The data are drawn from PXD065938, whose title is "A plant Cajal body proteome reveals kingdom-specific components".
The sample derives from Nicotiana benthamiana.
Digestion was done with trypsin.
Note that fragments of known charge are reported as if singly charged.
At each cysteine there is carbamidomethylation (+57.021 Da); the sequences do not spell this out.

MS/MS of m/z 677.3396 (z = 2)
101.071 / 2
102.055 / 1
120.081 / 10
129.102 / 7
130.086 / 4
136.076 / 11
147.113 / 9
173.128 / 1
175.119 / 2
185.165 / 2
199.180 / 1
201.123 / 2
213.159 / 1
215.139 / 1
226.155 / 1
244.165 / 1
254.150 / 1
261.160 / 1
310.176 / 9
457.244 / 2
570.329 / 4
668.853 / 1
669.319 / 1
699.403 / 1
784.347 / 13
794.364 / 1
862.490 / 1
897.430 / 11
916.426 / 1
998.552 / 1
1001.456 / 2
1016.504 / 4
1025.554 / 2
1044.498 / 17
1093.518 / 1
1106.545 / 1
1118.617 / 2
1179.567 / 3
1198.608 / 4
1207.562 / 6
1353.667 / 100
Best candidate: [Delta:H(2)C(2)]-EREVEDLFYK
How sure: 70%
Fragment matches:
ion	m/z
imm. E	102.06
imm. F	120.08
y1-H2O	129.10
y1-NH3	130.09
imm. Y	136.08
y1	147.11
int. LF	261.16
y2	310.18
y3	457.24
y4	570.33
b5	669.32
b6	784.35
b7	897.43
a8	1016.50
b8	1044.50
a9	1179.57
y9	1198.61
b9	1207.56
precursor	1353.67